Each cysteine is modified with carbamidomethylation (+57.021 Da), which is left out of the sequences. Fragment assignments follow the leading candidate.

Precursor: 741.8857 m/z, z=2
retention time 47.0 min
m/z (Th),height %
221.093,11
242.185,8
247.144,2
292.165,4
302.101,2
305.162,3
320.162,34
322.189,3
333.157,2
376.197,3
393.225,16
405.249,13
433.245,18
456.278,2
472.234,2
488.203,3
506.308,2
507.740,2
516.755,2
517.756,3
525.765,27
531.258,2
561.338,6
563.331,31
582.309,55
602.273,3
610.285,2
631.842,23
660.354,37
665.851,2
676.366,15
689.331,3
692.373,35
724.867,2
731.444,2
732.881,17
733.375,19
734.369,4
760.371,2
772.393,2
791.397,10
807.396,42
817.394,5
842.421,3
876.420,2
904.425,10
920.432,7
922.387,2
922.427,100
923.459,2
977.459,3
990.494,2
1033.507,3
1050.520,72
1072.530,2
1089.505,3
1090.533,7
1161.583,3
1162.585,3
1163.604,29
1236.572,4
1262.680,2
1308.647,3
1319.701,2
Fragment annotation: y8 (922.427) | y9 (1050.520) | y10^2 (582.309) | y7 (807.396) | y12^2 (660.354) | y6 (692.373) | b3 (320.162) | y5 (563.331) | y10 (1163.604) | y9^2 (525.765) | y11^2 (631.842) | prec-NH3^2 (733.375) | b4 (433.245) | prec-H2O^2 (732.881) | y3 (393.225) | b6 (676.366) | a4 (405.249) | b2 (221.093) | y8-H2O (904.425) | b7 (791.397) | LK internal (242.185) | b8 (920.432) | b10 (1090.533) | b5 (561.338) | a3 (292.165) | y2-NH3 (305.162) | y9-NH3 (1033.507) | KDDE internal (488.203) | y3-NH3 (376.197) | b12 (1308.647) | y2 (322.189) | b11 13C (1162.585) | b9 (977.459) | b11 (1161.583) | y9-H2O^2 (516.755) | y11 (1262.680) | y12 (1319.701) | b10-H2O (1072.530) | DEG internal (302.101) | y4 (506.308)
Leading candidate: YGVLKDDEGIAFR - confident, 99%
Error: +3.6 ppm; Share of listed intensity explained: 92%; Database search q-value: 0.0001; Measured neutral mass: 1481.757 Da; Order not fixed by the main ion series: none

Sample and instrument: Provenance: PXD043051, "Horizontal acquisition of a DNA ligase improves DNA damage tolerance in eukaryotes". The sample is from Adineta vaga. Experimental condition: material: whole animal soluble protein extract. The proteins were cleaved with trypsin. Recorded on timsTOF Pro.